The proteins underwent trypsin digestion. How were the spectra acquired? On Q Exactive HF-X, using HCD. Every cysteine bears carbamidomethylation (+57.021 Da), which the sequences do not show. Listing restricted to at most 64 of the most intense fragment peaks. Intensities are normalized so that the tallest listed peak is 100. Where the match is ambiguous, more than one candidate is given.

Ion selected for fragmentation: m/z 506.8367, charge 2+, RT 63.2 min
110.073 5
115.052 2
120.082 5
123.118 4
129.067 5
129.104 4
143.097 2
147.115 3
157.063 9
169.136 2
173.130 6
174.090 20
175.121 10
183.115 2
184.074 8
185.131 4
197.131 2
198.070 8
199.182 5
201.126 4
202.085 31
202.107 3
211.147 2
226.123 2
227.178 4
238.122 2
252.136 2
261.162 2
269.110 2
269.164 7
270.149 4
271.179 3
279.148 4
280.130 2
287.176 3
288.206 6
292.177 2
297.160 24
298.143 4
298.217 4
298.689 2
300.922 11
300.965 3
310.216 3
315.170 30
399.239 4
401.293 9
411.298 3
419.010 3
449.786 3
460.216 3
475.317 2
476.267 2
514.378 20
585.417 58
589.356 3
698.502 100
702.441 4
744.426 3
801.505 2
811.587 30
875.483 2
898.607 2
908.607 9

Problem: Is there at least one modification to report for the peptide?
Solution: Negative.

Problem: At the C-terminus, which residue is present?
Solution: R, arginine.

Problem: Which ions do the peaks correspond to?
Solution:
ion	m/z
int. SI-CO	173.130
a2	174.090
y1	175.121
int. SI-H2O	183.115
b2-H2O	184.074
int. LA	185.131
int. IL-CO	199.182
int. SI	201.126
b2	202.085
int. IL	227.178
y2-NH3	271.179
a3	287.176
y2	288.206
b3-H2O	297.160
b3-NH3	298.143
int. ILA	298.217
b3	315.170
y3	401.293
y4	514.378
y5	585.417
y6	698.502
y7	811.587

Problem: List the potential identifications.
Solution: NSILALLIR, near certain

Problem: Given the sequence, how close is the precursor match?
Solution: The error is +14.6 ppm, given a calculated m/z of 506.8293.

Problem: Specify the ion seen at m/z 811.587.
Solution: m/z: 811.587 | Ion: y7 | Description: the last 7 residues (ILALLIR), charge 1+